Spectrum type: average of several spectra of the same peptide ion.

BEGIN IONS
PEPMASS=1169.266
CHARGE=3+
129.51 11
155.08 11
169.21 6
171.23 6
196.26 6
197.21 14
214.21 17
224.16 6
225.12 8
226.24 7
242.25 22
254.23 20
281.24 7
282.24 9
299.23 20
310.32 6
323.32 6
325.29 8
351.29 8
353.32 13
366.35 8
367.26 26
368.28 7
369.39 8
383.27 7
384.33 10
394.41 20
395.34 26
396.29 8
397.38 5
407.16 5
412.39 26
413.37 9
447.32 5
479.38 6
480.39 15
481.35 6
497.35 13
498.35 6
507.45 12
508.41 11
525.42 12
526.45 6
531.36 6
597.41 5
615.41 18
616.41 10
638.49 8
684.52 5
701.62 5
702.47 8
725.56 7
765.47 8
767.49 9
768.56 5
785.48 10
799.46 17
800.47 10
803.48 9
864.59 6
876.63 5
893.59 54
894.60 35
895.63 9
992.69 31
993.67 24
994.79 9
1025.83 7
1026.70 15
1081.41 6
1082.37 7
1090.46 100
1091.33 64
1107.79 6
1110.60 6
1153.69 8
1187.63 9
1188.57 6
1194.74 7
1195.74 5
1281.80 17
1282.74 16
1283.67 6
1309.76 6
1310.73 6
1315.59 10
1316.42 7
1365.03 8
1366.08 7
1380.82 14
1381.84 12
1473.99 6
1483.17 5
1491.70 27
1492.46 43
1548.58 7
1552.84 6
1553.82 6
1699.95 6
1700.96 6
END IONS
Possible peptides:
- QIGLLPGVVFDSTPPGVEFGDVSSDVPASSTFRK, 0.99
Modifications: none; Calculated mass: 3504.7777 Da; Matched intensity: 51%; Order not shown by the fragments: Q1-I2, P6-V8, F10-T13, P14-E18, G20-D21, P27-A28, S30-K34
Assigned peaks: a2 214.21 | b2-H2O 224.16 | b2 242.25 | b3-H2O 281.24 | b3-NH3 282.24 | b3 299.23 | a4 384.33 | b4-H2O 394.41 | b4-NH3 395.34 | b4-NH3 isotope 396.29 | b4 412.39 | b4 isotope 413.37 | y8²⁺ 447.32 | b5-H2O 507.45 | b5 525.42 | y5 638.49 | y6 725.56 | y8-NH3 876.63 | y8 893.59 | y8 isotope 894.60 | y9 992.69 | y9 isotope 993.67 | y21²⁺ 1090.46 | y10 1107.79 | y11 1194.74 | y11 isotope 1195.74 | y12 1281.80 | y12 isotope 1282.74 | b13-H2O 1309.76 | b13-NH3 1310.73 | y25²⁺ 1315.59 | y26²⁺ 1365.03 | y13 1380.82 | y13 isotope 1381.84 | y29²⁺ 1491.70 | y15 1552.84 | y15 isotope 1553.82 | y16 1699.95 | y16 isotope 1700.96

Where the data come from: Organism: Zea mays. Fragmentation was done with HCD. Fragment tolerance: 0.5 m/z.